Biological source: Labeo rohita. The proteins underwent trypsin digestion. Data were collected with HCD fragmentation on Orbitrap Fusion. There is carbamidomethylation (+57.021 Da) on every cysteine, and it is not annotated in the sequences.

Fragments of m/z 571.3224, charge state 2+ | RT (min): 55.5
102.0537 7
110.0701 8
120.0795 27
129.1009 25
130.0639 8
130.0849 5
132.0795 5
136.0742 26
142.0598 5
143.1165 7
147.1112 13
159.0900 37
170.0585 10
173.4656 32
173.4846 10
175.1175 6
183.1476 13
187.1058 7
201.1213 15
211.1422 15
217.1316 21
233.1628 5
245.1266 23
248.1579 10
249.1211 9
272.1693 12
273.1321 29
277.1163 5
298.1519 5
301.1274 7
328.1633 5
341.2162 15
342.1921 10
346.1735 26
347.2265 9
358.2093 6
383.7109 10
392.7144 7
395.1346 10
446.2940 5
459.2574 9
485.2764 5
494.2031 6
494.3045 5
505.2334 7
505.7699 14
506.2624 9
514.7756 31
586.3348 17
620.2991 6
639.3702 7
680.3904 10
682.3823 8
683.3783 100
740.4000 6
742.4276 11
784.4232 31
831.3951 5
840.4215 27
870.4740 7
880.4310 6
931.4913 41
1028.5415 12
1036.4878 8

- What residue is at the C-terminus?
  R, that is, arginine.

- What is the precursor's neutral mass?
  Take the m/z, subtract 1.00728, multiply what remains by 2, and you get 1140.630 Da.

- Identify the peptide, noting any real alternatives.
  IPFTPTGGVPR
Estimated confidence: 0.99

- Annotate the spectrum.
  175.1175,y1 +R
272.1693,y2 +P
485.2764,y5 +GGV
683.3783,y7 +PT
342.1921,y7 2+
784.4232,y8 +T
392.7144,y8 2+
931.4913,y9 +F
1028.5415,y10 +P
514.7756,y10 2+
211.1422,b2 +IP
358.2093,b3 +F
459.2574,b4 +T
383.7109,y8-H2O 2+
505.7699,y10-H2O 2+
506.2624,y10-NH3 2+
183.1476,a2
217.1316,int(PF-CO)
245.1266,int(PF)
249.1211,int(FT)
328.1633,int(PFT-H2O)
346.1735,int(PFT)
120.0795,F immonium
Likely co-fragmented peptide: NWCAYVVTK (2+, m/z 570.78): y1 147.1112, y2 248.1579, b2 301.1274, y3 347.2265, y4 446.2940, y6 680.3904, y7 840.4215